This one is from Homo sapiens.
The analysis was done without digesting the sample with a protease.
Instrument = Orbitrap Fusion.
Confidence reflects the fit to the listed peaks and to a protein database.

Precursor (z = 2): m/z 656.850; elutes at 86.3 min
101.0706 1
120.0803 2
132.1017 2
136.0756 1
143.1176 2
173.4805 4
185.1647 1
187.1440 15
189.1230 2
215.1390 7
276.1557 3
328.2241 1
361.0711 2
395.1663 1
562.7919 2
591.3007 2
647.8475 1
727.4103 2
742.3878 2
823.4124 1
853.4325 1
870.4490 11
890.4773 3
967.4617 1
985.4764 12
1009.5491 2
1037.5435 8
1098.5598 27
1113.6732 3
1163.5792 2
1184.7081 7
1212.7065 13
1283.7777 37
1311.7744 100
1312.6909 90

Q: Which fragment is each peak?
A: 132.1017 (y1), 189.1230 (y2), 276.1557 (y3), 742.3878 (y6), 870.4490 (y7), 985.4764 (y8), 1098.5598 (y9), 215.1390 (b2), 328.2241 (b3), 727.4103 (b6), 890.4773 (b7), 1037.5435 (b8), 562.7919 (b9^2), 591.3007 (b10^2), 967.4617 (y8-H2O), 1163.5792 (b10-H2O), 187.1440 (a2), 1009.5491 (a8), 647.8475 (p-H2O^2), 1312.6909 (p), 101.0706 (imm Q), 120.0803 (imm F), 136.0756 (imm Y)

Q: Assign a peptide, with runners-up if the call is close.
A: TLLDQRYFSGL 0.99

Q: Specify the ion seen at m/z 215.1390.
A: m/z: 215.1390 | Ion: b2 | Description: the first 2 residues (TL), charge 1+